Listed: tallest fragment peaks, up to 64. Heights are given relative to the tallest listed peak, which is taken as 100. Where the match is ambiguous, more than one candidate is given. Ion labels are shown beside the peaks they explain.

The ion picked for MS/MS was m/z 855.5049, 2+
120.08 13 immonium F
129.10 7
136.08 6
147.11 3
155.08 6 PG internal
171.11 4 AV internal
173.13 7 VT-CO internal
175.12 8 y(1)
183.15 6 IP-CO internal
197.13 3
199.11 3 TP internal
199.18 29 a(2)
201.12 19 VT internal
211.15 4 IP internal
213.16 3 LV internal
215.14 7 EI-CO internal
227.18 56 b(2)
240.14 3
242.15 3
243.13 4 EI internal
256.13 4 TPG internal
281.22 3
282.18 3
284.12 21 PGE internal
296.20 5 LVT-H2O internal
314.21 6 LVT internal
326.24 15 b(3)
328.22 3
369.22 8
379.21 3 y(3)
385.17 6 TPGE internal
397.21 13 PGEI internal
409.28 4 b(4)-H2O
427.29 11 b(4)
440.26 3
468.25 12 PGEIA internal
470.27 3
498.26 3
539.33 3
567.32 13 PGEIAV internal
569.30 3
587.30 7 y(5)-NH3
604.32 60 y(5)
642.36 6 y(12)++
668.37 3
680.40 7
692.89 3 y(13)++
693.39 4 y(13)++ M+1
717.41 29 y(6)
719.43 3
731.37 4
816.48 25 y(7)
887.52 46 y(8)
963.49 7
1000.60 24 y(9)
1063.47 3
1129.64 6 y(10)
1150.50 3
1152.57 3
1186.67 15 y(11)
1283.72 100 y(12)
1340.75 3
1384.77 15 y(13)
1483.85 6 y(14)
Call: LLVTPGEIAVIPQGFR - high, 99%
Modified residues: none
Chemical formula: C80H132N20O21
Precursor mass error: +4.5 ppm
Explained intensity: 87%
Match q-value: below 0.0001
Precursor neutral mass: 1708.995 Da

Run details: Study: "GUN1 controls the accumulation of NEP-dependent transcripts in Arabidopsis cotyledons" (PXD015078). Source species: Arabidopsis thaliana. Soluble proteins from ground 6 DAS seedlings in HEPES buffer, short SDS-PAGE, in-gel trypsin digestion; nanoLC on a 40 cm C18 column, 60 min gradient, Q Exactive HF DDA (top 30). Sample details: strain: Col-0; genotype: wild type; material: seedlings (cotyledons); treatment: none (no lincomycin); time: 6 days after sowing; extract: soluble protein fraction. Proteolysis was carried out with trypsin.